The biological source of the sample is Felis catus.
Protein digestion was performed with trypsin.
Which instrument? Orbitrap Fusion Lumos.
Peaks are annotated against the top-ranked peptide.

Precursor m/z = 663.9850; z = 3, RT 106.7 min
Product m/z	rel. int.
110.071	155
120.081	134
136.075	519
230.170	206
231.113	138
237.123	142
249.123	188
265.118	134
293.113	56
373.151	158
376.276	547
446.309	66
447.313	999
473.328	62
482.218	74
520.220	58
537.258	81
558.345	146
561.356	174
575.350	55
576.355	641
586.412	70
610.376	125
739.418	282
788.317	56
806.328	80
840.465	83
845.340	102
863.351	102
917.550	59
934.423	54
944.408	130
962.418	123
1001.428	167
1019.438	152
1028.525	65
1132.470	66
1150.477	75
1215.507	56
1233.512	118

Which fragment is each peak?
110.071: imm(H)
120.081: imm(F)
136.075: imm(Y)
230.170: whole tag
237.123: int(TY-CO)
249.123: a(2)
265.118: int(TY)
293.113: int(YE)
373.151: b(3)-H2O
376.276: y(1)
447.313: y(2)
520.220: b(4)-H2O
558.345: y(3)-H2O
576.355: y(3)
739.418: y(4)
788.317: b(6)-H2O
806.328: b(6)
840.465: y(5)
845.340: b(7)-H2O
863.351: b(7)
934.423: a(8)
944.408: b(8)-H2O
962.418: b(8)
1001.428: b(9)-H2O
1019.438: b(9)
1028.525: y(7)
1132.470: b(10)-H2O
1150.477: b(10)
1233.512: b(11)-H2O

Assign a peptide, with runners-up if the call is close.
1) EFNFMHGVGMTYEAK[+229.1629] - 99%

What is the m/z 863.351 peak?
At m/z 863.351: b(7), corresponding to the first 7 residues (EFNFMHG), charge 1+.

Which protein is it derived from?
Trans-1,2-dihydrobenzene-1,2-diol dehydrogenase (BAX, A0ABI7Y9R1), residues 277 to 291.

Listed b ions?
b6, b7, b8, b9 and b10.